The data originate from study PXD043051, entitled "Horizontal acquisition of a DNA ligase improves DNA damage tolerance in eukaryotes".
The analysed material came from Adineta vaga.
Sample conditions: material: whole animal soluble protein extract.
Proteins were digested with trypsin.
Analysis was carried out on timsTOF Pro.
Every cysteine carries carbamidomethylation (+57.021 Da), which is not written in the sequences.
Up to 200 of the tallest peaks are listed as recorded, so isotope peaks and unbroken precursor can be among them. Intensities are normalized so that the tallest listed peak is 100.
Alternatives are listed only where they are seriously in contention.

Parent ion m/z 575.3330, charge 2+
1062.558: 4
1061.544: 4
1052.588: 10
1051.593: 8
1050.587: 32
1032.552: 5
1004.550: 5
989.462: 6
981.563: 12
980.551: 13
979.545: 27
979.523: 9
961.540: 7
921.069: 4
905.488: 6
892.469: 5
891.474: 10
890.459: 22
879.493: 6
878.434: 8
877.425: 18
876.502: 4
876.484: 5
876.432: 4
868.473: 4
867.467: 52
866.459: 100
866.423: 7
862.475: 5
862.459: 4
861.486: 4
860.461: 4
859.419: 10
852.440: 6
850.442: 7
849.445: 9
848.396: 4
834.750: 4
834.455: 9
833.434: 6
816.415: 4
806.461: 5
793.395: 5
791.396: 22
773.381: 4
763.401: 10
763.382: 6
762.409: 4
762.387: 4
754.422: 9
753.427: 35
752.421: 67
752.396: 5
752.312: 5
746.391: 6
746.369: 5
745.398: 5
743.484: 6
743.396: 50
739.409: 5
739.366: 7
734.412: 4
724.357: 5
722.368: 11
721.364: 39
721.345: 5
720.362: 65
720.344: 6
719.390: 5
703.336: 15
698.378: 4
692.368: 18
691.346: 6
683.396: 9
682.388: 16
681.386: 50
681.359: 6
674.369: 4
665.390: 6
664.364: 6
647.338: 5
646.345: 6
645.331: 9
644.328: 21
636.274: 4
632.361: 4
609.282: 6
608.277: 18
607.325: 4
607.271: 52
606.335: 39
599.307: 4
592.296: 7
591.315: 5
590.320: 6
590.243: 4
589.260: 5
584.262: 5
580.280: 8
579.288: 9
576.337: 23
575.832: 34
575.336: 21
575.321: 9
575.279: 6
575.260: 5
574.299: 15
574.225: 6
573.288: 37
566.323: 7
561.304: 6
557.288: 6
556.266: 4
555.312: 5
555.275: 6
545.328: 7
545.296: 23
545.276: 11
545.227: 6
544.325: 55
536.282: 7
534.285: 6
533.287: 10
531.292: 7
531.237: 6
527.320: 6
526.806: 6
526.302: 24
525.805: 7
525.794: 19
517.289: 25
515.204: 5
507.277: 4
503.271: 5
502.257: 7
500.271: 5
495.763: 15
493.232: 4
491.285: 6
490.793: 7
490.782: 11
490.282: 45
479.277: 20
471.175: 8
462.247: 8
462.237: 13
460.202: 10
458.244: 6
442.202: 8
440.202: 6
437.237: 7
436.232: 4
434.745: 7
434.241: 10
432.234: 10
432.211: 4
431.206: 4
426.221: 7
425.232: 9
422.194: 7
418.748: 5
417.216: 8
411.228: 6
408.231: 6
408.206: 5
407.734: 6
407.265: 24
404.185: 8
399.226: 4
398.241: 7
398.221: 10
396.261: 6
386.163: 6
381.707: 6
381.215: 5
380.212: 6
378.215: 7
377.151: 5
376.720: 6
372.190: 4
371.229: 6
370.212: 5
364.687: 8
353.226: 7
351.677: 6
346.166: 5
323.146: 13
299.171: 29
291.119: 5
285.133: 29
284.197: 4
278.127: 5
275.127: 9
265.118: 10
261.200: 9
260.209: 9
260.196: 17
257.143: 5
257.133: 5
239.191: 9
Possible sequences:
- VALNAHHFLK (prob. 99%)
Elemental formula: C54H84N16O12
Calculated monoisotopic mass: 1148.6455 Da
Precursor mass error: +5.2 ppm
Matched intensity: 39%
Cleavages seen: 8 of 9
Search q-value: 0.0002
Neutral mass: 1148.651 Da
Termini: one end was not made by the enzyme
Peak annotations: 866.46 [y7+], 752.42 [y6+], 544.33 [y4+], 867.47 [y7+ iso1], 681.39 [y5+], 743.40 [b7+], 490.28 [y8++], 606.34 [b6+], 753.43 [y6+ iso1], 1050.59 [y9+], 299.17 [ALN internal], 979.55 [y8+], 517.29 [y9-NH3++], 407.27 [y3+], 890.46 [b8+], 525.79 [y9++], 260.20 [y2+], 682.39 [y5+ iso1], 980.55 [y8+ iso1], 323.15 [NAH internal], 981.56 [y8+ iso2], 490.78 [y8++ iso1], 398.22 [HFL internal], 1052.59 [y9+ iso2], 460.20 [NAHH internal], 683.40 [y5+ iso2], 849.45 [y7-NH3+], 1051.59 [y9+ iso1], 398.24 [b4+], 566.32 [precursor-H2O++], 850.44 [y7-NH3+ iso1], 422.19 [HHF internal], 491.29 [y8++ iso2], 664.36 [y5-NH3+], 376.72 [y6++], 370.21 [ALNA internal], 284.20 [b3+], 436.23 [LNAH internal], 868.47 [y7+ iso2], 399.23 [HFL internal iso1], 493.23 [AHHF internal]